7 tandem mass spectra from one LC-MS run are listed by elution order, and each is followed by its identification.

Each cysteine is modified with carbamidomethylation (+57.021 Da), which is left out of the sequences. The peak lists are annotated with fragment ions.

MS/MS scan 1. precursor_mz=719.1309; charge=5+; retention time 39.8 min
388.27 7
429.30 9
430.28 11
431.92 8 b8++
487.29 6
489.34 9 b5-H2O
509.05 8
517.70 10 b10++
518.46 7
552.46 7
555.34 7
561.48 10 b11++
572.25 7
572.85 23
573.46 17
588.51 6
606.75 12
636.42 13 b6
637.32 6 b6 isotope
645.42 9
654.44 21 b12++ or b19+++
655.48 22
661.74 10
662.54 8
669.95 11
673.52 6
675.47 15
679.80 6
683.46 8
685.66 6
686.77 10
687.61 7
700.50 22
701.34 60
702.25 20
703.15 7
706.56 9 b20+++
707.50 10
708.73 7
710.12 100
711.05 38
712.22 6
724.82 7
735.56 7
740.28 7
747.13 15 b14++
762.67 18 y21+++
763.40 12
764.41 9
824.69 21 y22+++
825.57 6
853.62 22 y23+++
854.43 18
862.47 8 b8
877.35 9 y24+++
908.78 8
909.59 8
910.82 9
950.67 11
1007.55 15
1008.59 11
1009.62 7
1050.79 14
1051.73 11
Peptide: GHKPSEPETASWNAPWGAGRPGWHLECSAM[+15.9949]SGK
Chance of being right: 85%

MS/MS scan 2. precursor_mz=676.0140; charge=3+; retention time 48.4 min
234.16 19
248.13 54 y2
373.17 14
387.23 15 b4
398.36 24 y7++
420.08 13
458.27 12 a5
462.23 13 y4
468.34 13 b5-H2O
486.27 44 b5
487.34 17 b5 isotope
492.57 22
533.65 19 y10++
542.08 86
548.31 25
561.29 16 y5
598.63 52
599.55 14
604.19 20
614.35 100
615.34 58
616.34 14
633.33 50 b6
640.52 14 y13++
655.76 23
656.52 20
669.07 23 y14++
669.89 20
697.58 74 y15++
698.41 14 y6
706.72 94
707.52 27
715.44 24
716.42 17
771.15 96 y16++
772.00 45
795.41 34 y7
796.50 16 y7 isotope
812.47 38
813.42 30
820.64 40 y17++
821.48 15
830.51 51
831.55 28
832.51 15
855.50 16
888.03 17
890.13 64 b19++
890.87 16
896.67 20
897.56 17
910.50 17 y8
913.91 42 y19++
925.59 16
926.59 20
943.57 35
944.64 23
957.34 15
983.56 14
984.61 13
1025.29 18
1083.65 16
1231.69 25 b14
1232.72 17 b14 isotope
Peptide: LSGEVFGGGGVGVDPHVVDTK
Chance of being right: 99%

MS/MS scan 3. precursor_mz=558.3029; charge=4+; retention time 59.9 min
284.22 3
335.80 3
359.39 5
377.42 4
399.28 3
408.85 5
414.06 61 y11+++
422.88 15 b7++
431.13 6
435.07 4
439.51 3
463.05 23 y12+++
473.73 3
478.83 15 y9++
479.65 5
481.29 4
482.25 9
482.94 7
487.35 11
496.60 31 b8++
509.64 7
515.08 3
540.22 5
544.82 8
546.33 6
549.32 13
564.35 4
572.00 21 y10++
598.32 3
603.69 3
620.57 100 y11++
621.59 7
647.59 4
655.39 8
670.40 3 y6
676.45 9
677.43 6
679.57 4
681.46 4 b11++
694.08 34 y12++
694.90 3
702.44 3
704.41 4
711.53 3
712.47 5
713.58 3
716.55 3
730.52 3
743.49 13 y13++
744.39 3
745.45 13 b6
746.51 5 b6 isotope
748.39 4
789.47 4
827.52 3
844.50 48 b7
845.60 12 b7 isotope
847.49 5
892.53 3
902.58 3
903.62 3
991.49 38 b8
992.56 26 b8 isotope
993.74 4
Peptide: TTDKWIVFPWSAKPPVMAR
Chance of being right: 99%

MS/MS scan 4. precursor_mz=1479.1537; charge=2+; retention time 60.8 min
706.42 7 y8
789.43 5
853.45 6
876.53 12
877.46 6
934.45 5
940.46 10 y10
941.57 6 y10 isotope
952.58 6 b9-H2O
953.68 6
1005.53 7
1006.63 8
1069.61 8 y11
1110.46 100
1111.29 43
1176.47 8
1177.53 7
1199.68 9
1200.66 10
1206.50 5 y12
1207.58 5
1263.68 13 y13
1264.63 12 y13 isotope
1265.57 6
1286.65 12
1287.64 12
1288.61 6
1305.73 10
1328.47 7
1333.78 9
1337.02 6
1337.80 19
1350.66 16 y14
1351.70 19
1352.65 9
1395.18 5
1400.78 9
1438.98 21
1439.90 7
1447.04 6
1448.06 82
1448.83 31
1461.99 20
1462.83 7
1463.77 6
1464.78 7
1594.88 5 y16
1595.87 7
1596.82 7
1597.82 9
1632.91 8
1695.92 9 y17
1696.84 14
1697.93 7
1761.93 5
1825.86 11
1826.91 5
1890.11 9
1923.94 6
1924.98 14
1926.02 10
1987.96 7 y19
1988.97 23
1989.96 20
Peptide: GLDYYTGTVYETMLSGHESM[+15.9949]GSVSSGGR
Chance of being right: 90%

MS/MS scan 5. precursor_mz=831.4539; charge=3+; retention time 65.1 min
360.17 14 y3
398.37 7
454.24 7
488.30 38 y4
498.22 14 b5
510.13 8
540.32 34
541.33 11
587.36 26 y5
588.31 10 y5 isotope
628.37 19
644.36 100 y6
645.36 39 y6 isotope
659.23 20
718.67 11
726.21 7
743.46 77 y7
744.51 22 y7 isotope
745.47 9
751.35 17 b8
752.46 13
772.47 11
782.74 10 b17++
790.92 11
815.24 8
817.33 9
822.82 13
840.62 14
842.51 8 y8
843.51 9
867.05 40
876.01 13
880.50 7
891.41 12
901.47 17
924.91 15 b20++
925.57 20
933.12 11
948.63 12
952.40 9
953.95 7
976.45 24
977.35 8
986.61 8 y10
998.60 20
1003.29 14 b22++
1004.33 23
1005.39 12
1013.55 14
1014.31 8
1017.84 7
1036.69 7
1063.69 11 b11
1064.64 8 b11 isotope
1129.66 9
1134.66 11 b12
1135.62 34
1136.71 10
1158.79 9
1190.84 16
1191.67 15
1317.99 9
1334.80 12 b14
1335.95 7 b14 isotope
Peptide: VVELGPGVQAIATVGDGSVVGVQQGR
Chance of being right: 90%

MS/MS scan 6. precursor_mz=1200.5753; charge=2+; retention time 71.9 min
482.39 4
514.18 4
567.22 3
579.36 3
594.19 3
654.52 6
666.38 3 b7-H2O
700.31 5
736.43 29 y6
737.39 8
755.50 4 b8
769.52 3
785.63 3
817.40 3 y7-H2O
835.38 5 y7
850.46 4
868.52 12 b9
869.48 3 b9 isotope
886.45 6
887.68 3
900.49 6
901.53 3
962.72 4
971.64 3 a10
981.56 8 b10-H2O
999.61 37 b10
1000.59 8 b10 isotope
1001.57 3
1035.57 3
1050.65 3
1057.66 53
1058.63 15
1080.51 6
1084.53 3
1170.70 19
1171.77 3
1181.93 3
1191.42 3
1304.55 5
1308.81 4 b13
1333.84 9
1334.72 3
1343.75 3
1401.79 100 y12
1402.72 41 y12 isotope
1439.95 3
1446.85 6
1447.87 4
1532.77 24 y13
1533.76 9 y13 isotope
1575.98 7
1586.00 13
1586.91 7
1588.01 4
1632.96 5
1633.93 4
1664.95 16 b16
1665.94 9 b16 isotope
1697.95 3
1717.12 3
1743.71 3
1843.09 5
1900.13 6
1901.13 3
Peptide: VDLGGLEAIMPPDEQVPGEDYR
Chance of being right: 90%

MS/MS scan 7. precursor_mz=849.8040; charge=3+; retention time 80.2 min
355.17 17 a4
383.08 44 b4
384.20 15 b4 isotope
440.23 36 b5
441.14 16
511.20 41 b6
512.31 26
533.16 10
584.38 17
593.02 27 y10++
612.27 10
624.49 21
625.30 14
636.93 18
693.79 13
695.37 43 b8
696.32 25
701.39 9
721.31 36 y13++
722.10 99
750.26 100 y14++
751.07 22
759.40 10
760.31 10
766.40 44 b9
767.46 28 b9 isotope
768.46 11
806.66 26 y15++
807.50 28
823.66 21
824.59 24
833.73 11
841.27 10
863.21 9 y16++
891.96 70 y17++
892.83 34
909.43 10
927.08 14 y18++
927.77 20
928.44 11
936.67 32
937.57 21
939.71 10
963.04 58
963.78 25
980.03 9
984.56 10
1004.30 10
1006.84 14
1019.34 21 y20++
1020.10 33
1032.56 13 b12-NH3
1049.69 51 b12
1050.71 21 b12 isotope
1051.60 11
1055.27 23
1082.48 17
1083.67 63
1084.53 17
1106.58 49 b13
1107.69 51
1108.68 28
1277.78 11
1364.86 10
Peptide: [-17.0265]-QTAVGALAAGLLGGISEPSLYGIHLR
Chance of being right: 90%

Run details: Taxonomy: Cutibacterium granulosum DSM 20700. Proteolytic enzyme: trypsin. Setup: Orbitrap Fusion Lumos, CID. MS2 resolution: low (0.5 m/z tolerance).